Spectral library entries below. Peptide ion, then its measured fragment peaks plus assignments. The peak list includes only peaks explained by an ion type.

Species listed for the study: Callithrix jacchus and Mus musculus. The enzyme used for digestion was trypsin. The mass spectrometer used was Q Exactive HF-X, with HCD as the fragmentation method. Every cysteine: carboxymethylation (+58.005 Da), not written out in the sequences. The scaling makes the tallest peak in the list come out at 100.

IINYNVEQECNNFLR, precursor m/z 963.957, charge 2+
[136.075, 62] (immonium Y)
[175.119, 47] (y1)
[199.180, 66] (a2)
[227.175, 43] (b2)
[228.134, 25] (int(IN))
[250.118, 36] (int(NY-CO))
[278.113, 50] (int(NY))
[288.202, 18] (y2)
[341.217, 61] (b3)
[357.177, 11] (int(VEQ))
[391.197, 11] (int(INY))
[392.156, 30] (int(NYN))
[491.220, 16] (int(NYNV))
[663.355, 13] (y5)
[717.390, 13] (b6)
[824.369, 31] (y6)
[953.411, 34] (y7)
[1063.466, 12] (y8-H2O)
[1081.471, 44] (y8)
[1192.499, 18] (y9-H2O)
[1193.488, 14] (y9-NH3)
[1210.511, 100] (y9)
[1309.584, 44] (y10)
[1423.626, 59] (y11)
[1586.695, 25] (y12)
[1700.734, 23] (y13)
Estimated confidence: near certain

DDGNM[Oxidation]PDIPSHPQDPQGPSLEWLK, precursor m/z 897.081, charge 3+
[231.061, 22] (b2)
[260.197, 14] (y2)
[304.140, 14] (int(PSH-H2O))
[322.151, 13] (int(PSH))
[341.144, 15] (int(PQD))
[384.112, 12] (b4-H2O)
[402.124, 41] (b4)
[446.277, 24] (y3)
[485.161, 21] (b5-CH4SO)
[531.148, 20] (b5-H2O)
[532.138, 17] (b5-NH3)
[549.160, 55] (b5)
[647.313, 27] (int(PDIPSH))
[662.289, 34] (int(PSHPQD))
[747.884, 16] (y13²⁺)
[872.495, 13] (y7)
[908.454, 58] (y16²⁺)
[929.508, 24] (y8)
[965.003, 27] (y17²⁺)
[1071.036, 74] (y19²⁺)
[1154.621, 100] (y10)
[1269.644, 14] (y11)
[1494.758, 52] (y13)
Estimated confidence: near certain

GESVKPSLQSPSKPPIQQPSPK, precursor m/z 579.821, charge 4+
[159.076, 48] (a2)
[159.112, 12] (int(SV-CO))
[169.097, 9] (int(SV-H2O))
[173.127, 5] (int(SL-CO))
[183.149, 8] (int(PI-CO))
[185.092, 20] (int(PS))
[187.071, 38] (b2)
[187.108, 7] (int(SV))
[198.124, 7] (int(QP-CO))
[201.122, 5] (int(SL))
[211.144, 5] (int(PI))
[216.134, 19] (int(SK))
[226.118, 7] (int(QP))
[226.154, 8] (y2-H2O)
[242.150, 9] (int(LQ))
[244.165, 24] (y2)
[256.092, 8] (b3-H2O)
[274.102, 10] (b3)
[313.187, 26] (y3-H2O)
[355.161, 10] (b4-H2O)
[400.220, 9] (int(SPSK))
[410.239, 5] (y4-H2O)
[428.251, 15] (y4)
[496.283, 21] (y9²⁺)
[513.267, 5] (int(PSLQS))
[539.281, 6] (y5-NH3)
[564.312, 8] (int(PPIQQ))
[652.375, 11] (y12²⁺)
[667.345, 10] (b7-H2O)
[684.361, 8] (y6)
[685.354, 14] (b7)
[695.887, 11] (y13²⁺)
[798.435, 19] (b8)
[894.503, 18] (y8)
[899.984, 6] (y17-NH3²⁺)
[908.501, 10] (y17²⁺)
[991.555, 100] (y9)
Estimated confidence: near certain

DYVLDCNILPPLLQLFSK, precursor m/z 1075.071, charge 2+
[251.102, 12] (a2)
[279.097, 27] (b2)
[378.166, 21] (b3)
[491.248, 5] (b4)
[504.175, 8] (int(LDCN))
[549.344, 4] (int(PPLLQ))
[622.357, 5] (y5)
[662.428, 9] (int(PPLLQL))
[735.450, 4] (y6)
[881.328, 4] (b7)
[945.593, 6] (y8)
[994.420, 12] (b8)
[1024.635, 4] (y9-H2O)
[1042.630, 100] (y9)
[1155.719, 24] (y10)
[1658.863, 6] (y14)
Estimated confidence: near certain